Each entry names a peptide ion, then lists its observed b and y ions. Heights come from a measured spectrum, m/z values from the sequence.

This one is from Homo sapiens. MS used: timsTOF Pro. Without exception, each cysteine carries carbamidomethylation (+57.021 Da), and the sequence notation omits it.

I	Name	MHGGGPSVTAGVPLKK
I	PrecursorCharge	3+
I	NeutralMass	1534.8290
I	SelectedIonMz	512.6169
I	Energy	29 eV
243.176 [100] <y4++>
269.107 [50] <b2>
269.116 [32] <b6++>
275.208 [28] <y2>
312.632 [40] <b7++>
356.739 [18] <y7++>
388.292 [35] <y3>
412.690 [54] <b9++>
440.171 [59] <b5>
485.345 [80] <y4>
584.413 [15] <y5>
624.256 [47] <b7>
641.434 [31] <y6>
712.472 [43] <y7>
723.324 [8] <b8>
813.519 [50] <y8>
824.372 [18] <b9>
895.409 [36] <b10>
999.620 [19] <y10>
END

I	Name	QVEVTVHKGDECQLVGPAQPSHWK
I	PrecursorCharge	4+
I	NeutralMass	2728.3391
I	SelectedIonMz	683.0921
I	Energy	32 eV
327.672 [62] <y5++>
333.192 [31] <y2>
357.177 [16] <b3>
456.245 [32] <b4>
470.251 [40] <y3>
475.746 [73] <y8++>
504.257 [59] <y9++>
553.791 [40] <y10++>
557.283 [8] <y4>
557.293 [38] <b5>
610.333 [53] <y11++>
654.336 [100] <y5>
656.361 [48] <b6>
691.822 [33] <b12++>
754.377 [36] <y13++>
755.851 [47] <b13++>
782.394 [53] <y6>
793.420 [7] <b7>
812.393 [31] <b14++>
853.432 [7] <y7>
861.928 [29] <b15++>
876.412 [34] <y15++>
890.438 [13] <b16++>
950.484 [24] <y8>
968.970 [43] <y17++>
974.483 [23] <b18++>
1007.506 [14] <y9>
1106.574 [18] <y10>
1219.658 [19] <y11>
1347.717 [25] <y12>
END

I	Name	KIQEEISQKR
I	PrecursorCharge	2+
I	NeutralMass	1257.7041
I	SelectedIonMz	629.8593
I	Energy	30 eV
499.287 [100] <b4>
518.305 [87] <y4>
631.389 [27] <y5>
760.431 [27] <y6>
889.474 [31] <y7>
1017.532 [49] <y8>
1130.616 [53] <y9>
END

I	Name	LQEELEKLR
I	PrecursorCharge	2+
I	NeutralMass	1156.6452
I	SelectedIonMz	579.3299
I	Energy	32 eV
371.193 [100] <b3>
416.298 [27] <y3>
545.341 [47] <y4>
658.425 [65] <y5>
787.467 [36] <y6>
916.510 [59] <y7>
983.541 [52] <b8>
1044.568 [24] <y8>
END

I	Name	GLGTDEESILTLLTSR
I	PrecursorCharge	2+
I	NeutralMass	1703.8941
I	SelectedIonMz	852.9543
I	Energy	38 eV
228.134 [6] <b3>
262.151 [22] <y2>
329.182 [25] <b4>
363.199 [50] <y3>
444.209 [34] <b5>
476.283 [75] <y4>
573.251 [16] <b6>
589.367 [59] <y5>
690.414 [100] <y6>
702.294 [27] <b7>
789.326 [18] <b8>
803.499 [68] <y7>
902.410 [26] <b9>
916.583 [28] <y8>
1003.615 [59] <y9>
1015.494 [29] <b10>
1116.542 [11] <b11>
1132.657 [64] <y10>
1229.626 [9] <b12>
1261.700 [19] <y11>
1342.710 [10] <b13>
1376.727 [36] <y12>
1443.758 [2] <b14>
1477.774 [2] <y13>
1534.796 [7] <y14>
END

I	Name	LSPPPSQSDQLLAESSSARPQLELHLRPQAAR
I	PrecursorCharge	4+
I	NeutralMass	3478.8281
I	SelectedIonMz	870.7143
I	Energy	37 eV
395.229 [62] <b4>
531.320 [100] <y9++>
579.314 [65] <b6>
716.413 [26] <y12++>
764.939 [64] <y13++>
END